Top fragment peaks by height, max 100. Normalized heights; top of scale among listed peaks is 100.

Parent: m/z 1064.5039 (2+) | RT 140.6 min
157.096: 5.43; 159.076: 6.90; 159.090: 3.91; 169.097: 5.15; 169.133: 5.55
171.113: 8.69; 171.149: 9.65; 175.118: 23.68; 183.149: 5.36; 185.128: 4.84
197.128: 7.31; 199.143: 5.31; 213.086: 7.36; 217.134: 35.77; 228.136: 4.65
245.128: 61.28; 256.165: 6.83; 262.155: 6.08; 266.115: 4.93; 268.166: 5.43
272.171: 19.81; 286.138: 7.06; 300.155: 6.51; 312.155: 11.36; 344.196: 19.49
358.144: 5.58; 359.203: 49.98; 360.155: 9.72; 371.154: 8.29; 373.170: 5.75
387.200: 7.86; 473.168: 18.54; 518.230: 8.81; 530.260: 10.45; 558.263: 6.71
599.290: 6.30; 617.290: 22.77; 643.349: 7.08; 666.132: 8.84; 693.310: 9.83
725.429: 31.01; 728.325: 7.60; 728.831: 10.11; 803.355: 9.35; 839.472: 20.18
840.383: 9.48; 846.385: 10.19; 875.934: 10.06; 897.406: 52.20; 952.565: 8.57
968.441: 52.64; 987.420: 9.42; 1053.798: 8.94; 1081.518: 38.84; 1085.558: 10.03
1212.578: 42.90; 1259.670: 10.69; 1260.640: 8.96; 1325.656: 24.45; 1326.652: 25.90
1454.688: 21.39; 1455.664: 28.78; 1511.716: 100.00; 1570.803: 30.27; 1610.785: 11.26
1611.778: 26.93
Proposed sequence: GTDPFVGELMLAGFNFC[+57.0215]PR
Estimated confidence: 99%
Mods: carbamidomethylation on C17 | Elemental formula: C96H142N24O27S2 | Monoisotopic mass: 2126.9918 Da | Error: +0.7 ppm | From protein: Microcystin dependent protein, putative (SPO0483, Q5LW60) | Position in protein: 29-47 | Taxon: Ruegeria pomeroyi | Observed mass: 2126.993 Da | Stretches of unproven order: G1-T2, D3-P4, N15-C17
Peak identities:
1511.716	y13
245.128	int. PF
968.441	y8
897.406	y7
1212.578	y10
1081.518	y9
217.134	int. PF-CO
1326.652	y11 iso1
1325.656	y11
175.118	y1
617.290	b6
1454.688	y12
272.171	y2
344.196	int. PFV
1610.785	y14
530.260	int. PFVGE
693.310	y5
360.155	int. DPF
840.383	y6
803.355	b8
518.230	b5
371.154	b4
213.086	int. DP
643.349	int. PFVGEL
286.138	int. VGE
159.076	b2
300.155	int. GEL
599.290	b6-H2O
157.096	int. VG
185.128	int. LA

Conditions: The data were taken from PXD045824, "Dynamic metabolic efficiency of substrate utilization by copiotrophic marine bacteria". Organisms in this study: Alteromonas macleodii and Ruegeria pomeroyi DSS-3. Experimental condition: strain: DSS-3; material: cells; medium: acetate. Enzymatic digestion was performed using trypsin. Tandem mass spectra were obtained on Orbitrap Fusion.